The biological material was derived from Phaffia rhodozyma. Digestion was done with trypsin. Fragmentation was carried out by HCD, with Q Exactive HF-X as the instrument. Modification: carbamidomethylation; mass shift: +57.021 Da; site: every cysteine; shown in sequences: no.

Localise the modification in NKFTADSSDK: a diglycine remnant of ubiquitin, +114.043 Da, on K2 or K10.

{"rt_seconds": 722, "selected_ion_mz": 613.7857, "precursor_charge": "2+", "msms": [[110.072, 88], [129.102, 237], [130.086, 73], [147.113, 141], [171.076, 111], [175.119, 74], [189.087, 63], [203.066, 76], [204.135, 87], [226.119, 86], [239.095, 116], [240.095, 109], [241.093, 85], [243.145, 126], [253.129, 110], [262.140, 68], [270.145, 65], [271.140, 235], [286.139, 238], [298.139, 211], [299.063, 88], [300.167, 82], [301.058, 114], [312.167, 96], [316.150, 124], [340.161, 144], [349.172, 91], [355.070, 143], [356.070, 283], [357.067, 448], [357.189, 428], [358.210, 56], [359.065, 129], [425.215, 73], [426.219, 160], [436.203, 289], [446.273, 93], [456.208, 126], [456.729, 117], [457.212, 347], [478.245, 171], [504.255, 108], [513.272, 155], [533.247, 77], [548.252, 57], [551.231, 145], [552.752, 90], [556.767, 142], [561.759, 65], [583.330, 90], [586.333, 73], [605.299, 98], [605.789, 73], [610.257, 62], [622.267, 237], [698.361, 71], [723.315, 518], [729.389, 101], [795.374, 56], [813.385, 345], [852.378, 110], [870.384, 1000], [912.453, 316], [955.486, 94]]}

The ions b2 at 357.189, y7 at 723.315 and y8 at 870.384 fit K2 and not K10. NK(gg)FTADSSDK, modified at K2.

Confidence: near certain
Fragment ions: 147.11 (y1); 262.14 (y2); 349.17 (y3); 436.20 (y4); 551.23 (y5); 622.27 (y6); 723.32 (y7); 870.38 (y8); 556.77 (y9²⁺); 357.19 (b2); 504.26 (b3); 605.30 (b4); 129.10 (y1-H2O); 130.09 (y1-NH3); 852.38 (y8-H2O); 548.25 (y9-NH3²⁺); 340.16 (b2-NH3)